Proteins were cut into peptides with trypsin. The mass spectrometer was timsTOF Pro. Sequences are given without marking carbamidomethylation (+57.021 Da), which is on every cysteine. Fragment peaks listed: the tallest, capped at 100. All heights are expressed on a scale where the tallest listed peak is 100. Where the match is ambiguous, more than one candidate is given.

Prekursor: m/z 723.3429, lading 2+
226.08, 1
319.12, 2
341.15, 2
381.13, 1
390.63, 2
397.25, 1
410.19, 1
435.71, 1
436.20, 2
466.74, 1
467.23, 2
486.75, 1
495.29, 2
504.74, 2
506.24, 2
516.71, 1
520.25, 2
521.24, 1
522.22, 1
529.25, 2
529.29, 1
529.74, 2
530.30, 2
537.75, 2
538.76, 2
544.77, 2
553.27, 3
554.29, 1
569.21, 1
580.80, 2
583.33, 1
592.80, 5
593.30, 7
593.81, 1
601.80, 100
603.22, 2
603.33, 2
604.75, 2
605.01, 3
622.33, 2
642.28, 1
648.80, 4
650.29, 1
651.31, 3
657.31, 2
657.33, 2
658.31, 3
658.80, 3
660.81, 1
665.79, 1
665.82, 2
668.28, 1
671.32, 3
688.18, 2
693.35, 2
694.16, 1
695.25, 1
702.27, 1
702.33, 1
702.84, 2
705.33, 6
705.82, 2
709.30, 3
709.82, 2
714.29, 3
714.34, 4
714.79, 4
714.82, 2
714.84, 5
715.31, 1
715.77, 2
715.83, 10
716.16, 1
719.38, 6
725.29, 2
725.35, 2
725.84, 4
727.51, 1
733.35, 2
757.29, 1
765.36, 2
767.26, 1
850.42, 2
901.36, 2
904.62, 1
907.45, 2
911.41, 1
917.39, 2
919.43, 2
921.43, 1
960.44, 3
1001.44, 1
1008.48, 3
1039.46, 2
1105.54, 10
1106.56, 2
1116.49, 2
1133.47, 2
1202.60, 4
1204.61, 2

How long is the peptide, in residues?
Residues: 13.

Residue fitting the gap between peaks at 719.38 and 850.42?
A residue mass of 131.04, that of methionine (M), matches the observed gap of 131.04.

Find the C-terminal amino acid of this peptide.
Lysine, written K.

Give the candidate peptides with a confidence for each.
NEPPTGMHANLHK
Estimated confidence: 0.98
Alternative assignments: none in contention

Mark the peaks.
226.08: b2-H2O+, 341.15: b3+, 397.25: y3+, 516.71: b10-NH3++, 522.22: b5-NH3+, 544.77: y10-NH3++, 553.27: y10++, 592.80: y11-H2O++, 593.30: y11-NH3++, 601.80: y11++, 650.29: b12++, 657.33: y12-H2O++, 709.30: b7-H2O+, 714.34: prec-H2O++, 714.84: prec-NH3++, 719.38: y6+, 850.42: y7+, 907.45: y8+, 917.39: b9-H2O+, 1008.48: y9+, 1105.54: y10+, 1202.60: y11+

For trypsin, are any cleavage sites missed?
None were missed.

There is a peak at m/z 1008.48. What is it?
m/z 1008.48 is due to y9+, that is, the last 9 residues (TGMHANLHK), charge 1+.

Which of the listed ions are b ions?
b3 and b12.

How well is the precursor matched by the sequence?
m/z calculated: 723.3513. Resulting error: -11.7 ppm.